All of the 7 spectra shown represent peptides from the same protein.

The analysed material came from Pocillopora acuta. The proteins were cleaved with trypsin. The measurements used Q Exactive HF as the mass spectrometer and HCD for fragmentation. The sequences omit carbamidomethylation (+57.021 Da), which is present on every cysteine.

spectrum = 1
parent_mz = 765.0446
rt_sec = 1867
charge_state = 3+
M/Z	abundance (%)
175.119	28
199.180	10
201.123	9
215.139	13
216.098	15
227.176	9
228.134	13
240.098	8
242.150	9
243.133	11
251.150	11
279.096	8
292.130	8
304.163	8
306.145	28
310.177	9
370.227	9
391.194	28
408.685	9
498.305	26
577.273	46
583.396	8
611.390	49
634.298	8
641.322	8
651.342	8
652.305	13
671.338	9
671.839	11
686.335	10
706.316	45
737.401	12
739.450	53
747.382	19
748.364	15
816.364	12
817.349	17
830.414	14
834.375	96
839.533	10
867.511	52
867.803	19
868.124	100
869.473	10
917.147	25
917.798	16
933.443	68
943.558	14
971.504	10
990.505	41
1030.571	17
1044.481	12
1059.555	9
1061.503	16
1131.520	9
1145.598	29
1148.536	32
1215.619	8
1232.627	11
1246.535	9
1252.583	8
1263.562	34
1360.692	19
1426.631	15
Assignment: LREVLQQYDSQVQEWSER
How sure: very high, 99%
Interpreted peaks: 834.375 y6; 933.443 y7; 739.450 b6; 867.511 b7; 611.390 b5; 577.273 y4; 706.316 y5; 1263.562 y10; 1148.536 y9; 1145.598 b9; 175.119 y1; 391.194 y3; 498.305 b4; 1360.692 b11; 817.349 y6-17; 1030.571 b8; 1061.503 y8; 1426.631 y11; 216.098 int. SQ; 228.134 int. QV; 816.364 y6-18; 1044.481 y8-17; 1232.627 b10; 671.839 b11-18^2; 370.227 b6^2; 1246.535 y10-17; 408.685 y6-18^2; 242.150 int. LQ; 583.396 a5; 292.130 int. QY; 279.096 int. YD; 304.163 y2

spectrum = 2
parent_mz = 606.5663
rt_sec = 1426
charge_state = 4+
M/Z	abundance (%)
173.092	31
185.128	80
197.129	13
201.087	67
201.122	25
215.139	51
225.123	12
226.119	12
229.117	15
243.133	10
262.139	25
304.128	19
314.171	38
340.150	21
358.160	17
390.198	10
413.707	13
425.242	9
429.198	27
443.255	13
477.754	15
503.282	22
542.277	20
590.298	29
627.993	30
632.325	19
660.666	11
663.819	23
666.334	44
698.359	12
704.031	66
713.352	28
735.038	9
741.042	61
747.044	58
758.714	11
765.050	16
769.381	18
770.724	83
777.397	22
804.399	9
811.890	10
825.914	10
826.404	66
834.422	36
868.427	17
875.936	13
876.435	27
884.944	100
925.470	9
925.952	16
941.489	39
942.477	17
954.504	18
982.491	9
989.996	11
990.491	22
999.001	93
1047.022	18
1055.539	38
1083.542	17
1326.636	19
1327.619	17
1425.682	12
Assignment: IAELDITNKVNEEKGHELQDK
How sure: very high, 99%
Interpreted peaks: 884.944 y15^2; 999.001 y17^2; 770.724 y20^3; 185.128 b2; 201.087 int. AE; 826.404 y7; 704.031 y18^3; 747.044 y19^3; 215.139 int. IT; 666.334 y17^3; 941.489 y16^2; 314.171 b3; 1055.539 y18^2; 834.422 y14^2; 173.092 int. AE-28; 627.993 y16^3; 590.298 y15^3; 713.352 y12^2; 876.435 y15-17^2; 429.198 int. AELD; 262.139 y2; 201.122 int. LD-28; 663.819 y11^2; 990.491 y17-17^2; 503.282 y4; 777.397 y13^2; 340.150 int. ELD-18; 542.277 b5; 1326.636 y11; 632.325 y5; 1047.022 y18-17^2; 954.504 y8; 769.381 y6; 1083.542 y9; 358.160 int. ELD; 229.117 int. LD; 477.754 y8^2; 875.936 y15-18^2; 197.129 int. IT-18; 413.707 y7^2; 225.123 int. EL-18; 989.996 y17-18^2; 390.198 y3; 243.133 int. EL; 825.914 y14-17^2

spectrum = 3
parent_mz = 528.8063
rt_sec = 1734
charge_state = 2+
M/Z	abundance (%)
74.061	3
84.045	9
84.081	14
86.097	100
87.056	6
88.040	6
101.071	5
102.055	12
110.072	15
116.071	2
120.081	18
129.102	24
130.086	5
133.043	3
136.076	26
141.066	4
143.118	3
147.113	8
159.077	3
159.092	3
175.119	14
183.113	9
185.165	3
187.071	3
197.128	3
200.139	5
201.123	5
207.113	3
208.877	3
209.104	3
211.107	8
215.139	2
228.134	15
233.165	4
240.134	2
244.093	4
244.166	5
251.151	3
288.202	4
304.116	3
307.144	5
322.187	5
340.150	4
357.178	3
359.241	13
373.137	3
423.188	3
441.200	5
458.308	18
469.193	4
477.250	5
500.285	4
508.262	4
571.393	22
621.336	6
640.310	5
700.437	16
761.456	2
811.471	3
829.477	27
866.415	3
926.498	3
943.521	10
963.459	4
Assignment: LNEELVAIR
How sure: very high, 99%
Interpreted peaks: 86.097 immonium L/I; 829.477 y7; 571.393 y5; 458.308 y4; 700.437 y6; 228.134 b2; 175.119 y1; 359.241 y3; 102.055 immonium E; 943.521 y8; 84.045 immonium E-18; 211.107 b2-17; 87.056 immonium N; 200.139 a2; 340.150 b3-17; 244.093 int. NE; 288.202 y2; 469.193 b4-17; 811.471 y7-18; 357.178 b3; 926.498 y8-17; 373.137 int. NEE

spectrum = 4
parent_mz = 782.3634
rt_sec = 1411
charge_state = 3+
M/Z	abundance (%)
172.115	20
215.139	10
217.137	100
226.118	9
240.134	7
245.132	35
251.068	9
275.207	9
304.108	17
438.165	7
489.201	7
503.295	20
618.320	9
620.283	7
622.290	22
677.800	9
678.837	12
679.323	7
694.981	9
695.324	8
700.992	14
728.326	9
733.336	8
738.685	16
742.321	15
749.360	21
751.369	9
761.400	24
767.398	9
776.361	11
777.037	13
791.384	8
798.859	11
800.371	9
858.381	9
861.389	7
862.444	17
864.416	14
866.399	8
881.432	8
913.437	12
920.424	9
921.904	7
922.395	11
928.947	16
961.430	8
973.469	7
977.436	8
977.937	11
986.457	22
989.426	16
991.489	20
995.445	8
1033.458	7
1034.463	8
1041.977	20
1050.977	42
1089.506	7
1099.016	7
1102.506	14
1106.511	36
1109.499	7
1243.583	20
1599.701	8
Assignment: MLEDEKNEIHDELMDNNKK
How sure: very high, 99%
Interpreted peaks: 217.137 a2; 1050.977 y17^2; 1106.511 y9; 245.132 b2; 986.457 y16^2; 622.290 y10^2; 749.360 y6; 1041.977 y17-18^2; 991.489 y8; 1243.583 y10; 503.295 y4; 862.444 y7; 738.685 y18^3; 928.947 y15^2; 989.426 b8; 742.321 b12^2; 1102.506 b9; 700.992 y17^3; 864.416 y14^2; 678.837 y11^2; 977.937 y16-17^2; 776.361 parent-18^3; 798.859 b13^2; 275.207 y2; 618.320 y5; 920.424 y15-17^2; 728.326 b6-18; 800.371 y13^2; 677.800 b11^2; 961.430 a8; 620.283 b10^2; 1099.016 y18-17^2; 489.201 b4; 921.904 b15^2; 973.469 y8-18

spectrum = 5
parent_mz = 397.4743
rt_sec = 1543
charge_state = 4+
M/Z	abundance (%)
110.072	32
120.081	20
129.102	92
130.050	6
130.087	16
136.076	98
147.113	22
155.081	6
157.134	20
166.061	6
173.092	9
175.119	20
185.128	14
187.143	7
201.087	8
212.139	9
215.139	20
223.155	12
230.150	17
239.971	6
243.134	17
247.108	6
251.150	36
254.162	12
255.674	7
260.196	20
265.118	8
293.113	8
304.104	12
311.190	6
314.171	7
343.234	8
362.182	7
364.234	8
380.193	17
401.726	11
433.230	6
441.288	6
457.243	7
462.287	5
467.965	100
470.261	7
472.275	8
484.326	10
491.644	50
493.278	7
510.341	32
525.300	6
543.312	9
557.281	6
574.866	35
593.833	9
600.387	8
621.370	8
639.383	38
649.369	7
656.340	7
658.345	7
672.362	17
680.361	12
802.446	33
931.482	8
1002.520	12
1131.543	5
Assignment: ITKIEAEYEIHIK
How sure: very high, 99%
Interpreted peaks: 136.076 immonium Y; 129.102 y1-18; 639.383 y5; 802.446 y6; 110.072 immonium H; 510.341 y4; 147.113 y1; 260.196 y2; 215.139 b2; 380.193 int. EIH; 130.087 y1-17; 1002.520 y8; 401.726 y6^2; 931.482 y7; 472.275 int. TKIE; 621.370 y5-18; 364.234 int. IHI; 343.234 b3; 457.243 y7-18^2; 314.171 int. IEA; 493.278 int. EIHI; 187.143 a2; 255.674 y4^2; 362.182 int. EIH-18; 557.281 y9-18^2; 311.190 y5-18^2

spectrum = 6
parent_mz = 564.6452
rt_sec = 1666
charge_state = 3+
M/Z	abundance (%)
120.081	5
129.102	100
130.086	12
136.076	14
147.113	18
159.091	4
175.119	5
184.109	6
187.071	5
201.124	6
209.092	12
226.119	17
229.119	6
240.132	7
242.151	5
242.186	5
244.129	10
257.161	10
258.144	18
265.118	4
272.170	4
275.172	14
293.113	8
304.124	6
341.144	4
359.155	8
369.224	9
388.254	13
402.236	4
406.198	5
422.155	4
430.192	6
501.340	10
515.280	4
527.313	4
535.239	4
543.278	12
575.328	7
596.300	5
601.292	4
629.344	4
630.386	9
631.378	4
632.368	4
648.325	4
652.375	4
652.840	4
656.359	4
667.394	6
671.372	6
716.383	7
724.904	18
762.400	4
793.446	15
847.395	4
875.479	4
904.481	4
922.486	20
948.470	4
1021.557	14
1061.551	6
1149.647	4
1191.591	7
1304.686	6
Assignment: DKDALKVEYEIIQK
How sure: very high, 99%
Interpreted peaks: 129.102 y1-18; 922.486 y7; 258.144 y2-17; 724.904 y12^2; 147.113 y1; 226.119 b2-18; 793.446 y6; 136.076 immonium Y; 1021.557 y8; 275.172 y2; 388.254 y3; 130.086 y1-17; 543.278 b5; 257.161 y2-18; 244.129 b2; 501.340 y4; 630.386 y5; 359.155 b3; 293.113 int. EY; 575.328 y9^2; 1191.591 b10; 201.124 int. VE-28; 671.372 b6; 667.394 y11^2; 430.192 b4; 229.119 int. VE; 242.151 int. IQ; 187.071 int. DA; 596.300 b10^2; 242.186 int. LK; 406.198 int. YEI; 422.155 int. EYE; 265.118 int. EY-28; 652.840 b11^2; 535.239 int. EYEI; 1149.647 y9; 515.280 a5; 341.144 b3-18; 904.481 y7-18

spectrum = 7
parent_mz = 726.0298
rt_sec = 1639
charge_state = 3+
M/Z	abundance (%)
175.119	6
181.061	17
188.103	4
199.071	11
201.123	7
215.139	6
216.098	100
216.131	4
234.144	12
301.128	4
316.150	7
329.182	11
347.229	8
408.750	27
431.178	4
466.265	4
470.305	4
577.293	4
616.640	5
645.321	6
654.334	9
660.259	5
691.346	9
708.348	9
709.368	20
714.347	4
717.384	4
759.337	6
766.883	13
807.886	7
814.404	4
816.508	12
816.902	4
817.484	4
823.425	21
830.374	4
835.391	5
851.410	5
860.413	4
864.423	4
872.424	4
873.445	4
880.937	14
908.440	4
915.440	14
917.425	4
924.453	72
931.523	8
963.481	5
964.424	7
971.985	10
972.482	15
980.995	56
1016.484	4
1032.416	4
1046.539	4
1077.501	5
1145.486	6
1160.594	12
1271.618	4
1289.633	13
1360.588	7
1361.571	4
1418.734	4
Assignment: SQISDLDKENDDLRAELSK
How sure: very high, 99%
Interpreted peaks: 216.098 b2; 924.453 y16^2; 980.995 y17^2; 408.750 y7^2; 823.425 y14^2; 709.368 y12^2; 972.482 y17-17^2; 880.937 y15^2; 1289.633 y11; 766.883 y13^2; 234.144 y2; 1160.594 y10; 199.071 b2-17; 329.182 b3; 654.334 y17^3; 931.523 y8; 347.229 y3; 1360.588 b12; 201.123 int. IS; 316.150 int. ISD; 645.321 y11^2; 616.640 y16^3; 216.131 y2-18; 1271.618 y11-18; 872.424 y15-17^2; 431.178 int. SDLD; 1016.484 b9; 1046.539 y9; 466.265 y8^2; 188.103 a2

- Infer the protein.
  Uncharacterized protein (pdam_00001018, A0A3M6T619, Pocillopora damicornis).